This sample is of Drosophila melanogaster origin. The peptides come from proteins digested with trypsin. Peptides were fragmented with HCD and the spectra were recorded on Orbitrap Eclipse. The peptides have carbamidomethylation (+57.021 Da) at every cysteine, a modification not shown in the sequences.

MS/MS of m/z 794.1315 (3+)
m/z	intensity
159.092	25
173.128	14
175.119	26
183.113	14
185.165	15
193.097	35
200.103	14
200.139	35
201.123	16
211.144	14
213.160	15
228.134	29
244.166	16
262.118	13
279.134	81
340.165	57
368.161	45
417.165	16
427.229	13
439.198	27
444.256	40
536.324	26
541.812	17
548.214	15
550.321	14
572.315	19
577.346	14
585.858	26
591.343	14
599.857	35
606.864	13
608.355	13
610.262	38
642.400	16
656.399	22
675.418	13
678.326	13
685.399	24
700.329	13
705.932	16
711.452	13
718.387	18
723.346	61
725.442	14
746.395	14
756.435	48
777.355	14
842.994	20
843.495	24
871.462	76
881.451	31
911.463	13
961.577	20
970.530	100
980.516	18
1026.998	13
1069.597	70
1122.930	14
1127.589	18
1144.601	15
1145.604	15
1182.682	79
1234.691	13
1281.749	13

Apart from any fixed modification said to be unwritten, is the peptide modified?
No, there is none to report.

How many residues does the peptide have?
The peptide is 21 residues long.

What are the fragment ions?
175.119 (y1); 185.165 (int LV-CO); 200.139 (a2); 213.160 (int LV); 228.134 (b2); 262.118 (int FN); 427.229 (y4-NH3); 444.256 (y4); 541.812 (b9-NH3++); 550.321 (b9++); 572.315 (y5); 591.343 (b10-NH3++); 599.857 (b10++); 656.399 (b11++); 685.399 (y6); 705.932 (b12++); 725.442 (b6); 756.435 (y7); 871.462 (y8); 970.530 (y9); 1069.597 (y10); 1182.682 (y11); 1281.749 (y12)

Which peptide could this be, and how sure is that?
1. NIRKNVFNLVLVVDALQPTAR (firm)

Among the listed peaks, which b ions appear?
b2, b6, b9, b10, b11 and b12.

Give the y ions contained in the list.
y1, y4, y5, y6, y7, y8, y9, y10, y11 and y12.